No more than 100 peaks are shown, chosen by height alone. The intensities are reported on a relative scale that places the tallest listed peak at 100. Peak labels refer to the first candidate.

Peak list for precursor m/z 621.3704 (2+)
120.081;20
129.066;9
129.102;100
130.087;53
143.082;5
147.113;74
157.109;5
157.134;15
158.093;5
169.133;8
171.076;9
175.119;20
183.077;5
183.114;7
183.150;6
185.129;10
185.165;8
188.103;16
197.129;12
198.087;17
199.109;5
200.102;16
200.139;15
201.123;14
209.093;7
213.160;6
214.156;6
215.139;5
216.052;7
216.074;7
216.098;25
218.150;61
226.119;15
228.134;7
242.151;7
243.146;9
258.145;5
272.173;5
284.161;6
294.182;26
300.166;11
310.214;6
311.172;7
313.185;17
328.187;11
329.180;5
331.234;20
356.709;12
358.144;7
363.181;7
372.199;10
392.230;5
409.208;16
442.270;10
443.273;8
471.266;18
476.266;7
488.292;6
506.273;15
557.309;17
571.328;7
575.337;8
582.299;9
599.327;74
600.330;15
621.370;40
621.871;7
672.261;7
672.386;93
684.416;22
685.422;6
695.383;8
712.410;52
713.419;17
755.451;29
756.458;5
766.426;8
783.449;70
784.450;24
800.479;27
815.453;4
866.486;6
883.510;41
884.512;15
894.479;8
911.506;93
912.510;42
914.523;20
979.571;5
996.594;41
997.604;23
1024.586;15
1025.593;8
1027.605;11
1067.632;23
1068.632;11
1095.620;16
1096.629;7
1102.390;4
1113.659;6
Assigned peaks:
| m/z | ion |
|---|---|
| 147.113 | y1 |
| 218.150 | y2 |
| 331.234 | y3 |
| 372.199 | b3 |
| 471.266 | b4 |
| 599.327 | b5 |
| 300.166 | b5++ |
| 712.410 | b6 |
| 356.709 | b6++ |
| 783.449 | b7 |
| 392.230 | b7++ |
| 911.506 | b8 |
| 1024.586 | b9 |
| 1095.620 | b10 |
| 129.102 | y1-H2O |
| 130.087 | y1-NH3 |
| 200.139 | y2-H2O |
| 201.123 | y2-NH3 |
| 442.270 | y4-NH3 |
| 582.299 | b5-NH3 |
| 695.383 | b6-NH3 |
| 766.426 | b7-NH3 |
| 894.479 | b8-NH3 |
| 443.273 | a4 |
| 571.328 | a5 |
| 684.416 | a6 |
| 755.451 | a7 |
| 883.510 | a8 |
| 996.594 | a9 |
| 1067.632 | a10 |
| 621.370 | prec++ |
| 157.134 | internal LA-CO |
| 185.129 | internal LA |
| 200.102 | internal AQ |
| 214.156 | internal QL-CO |
| 228.134 | internal VQ |
| 242.151 | internal QL |
| 313.185 | internal QLA |
| 600.330 | b5 13C |
| 621.871 | prec++ 13C |
| 685.422 | a6 13C |
| 713.419 | b6 13C |
| 756.458 | a7 13C |
| 784.450 | b7 13C |
| 884.512 | a8 13C |
| 912.510 | b8 13C |
| 997.604 | a9 13C |
| 1025.593 | b9 13C |
| 1068.632 | a10 13C |
| 1096.629 | b10 13C |
Sequence: RTNVQLAQLAK
P(correct): 0.99
Other candidates: none found
Modifications: none; Chemical formula: C53H96N18O16; Monoisotopic mass: 1240.7252 Da; Error: +0.9 ppm; Explained intensity: 68%; From protein: Exported protein (PMI1297, B4EVY8); Protein positions: 39-49; Taxon: Proteus mirabilis; Residues whose order the peaks leave open: R1-N3
Likely interfering peptide: NTLNKPVIMGR [z=2] - y1 175.119, b2 216.098, b3 329.180, y3 363.181, y4 476.266, y5 575.337, y6 672.386, y7 800.479, y8 914.523, y9 1027.605

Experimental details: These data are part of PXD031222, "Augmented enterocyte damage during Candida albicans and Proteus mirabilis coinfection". The study covers Candida albicans and Proteus mirabilis HI4320. Sample details: strain: HI4320; medium: KBM cell culture medium; treatment: none (unconditioned medium); time: 5 h. Proteolysis: trypsin. The mass spectrometer was Q Exactive HF.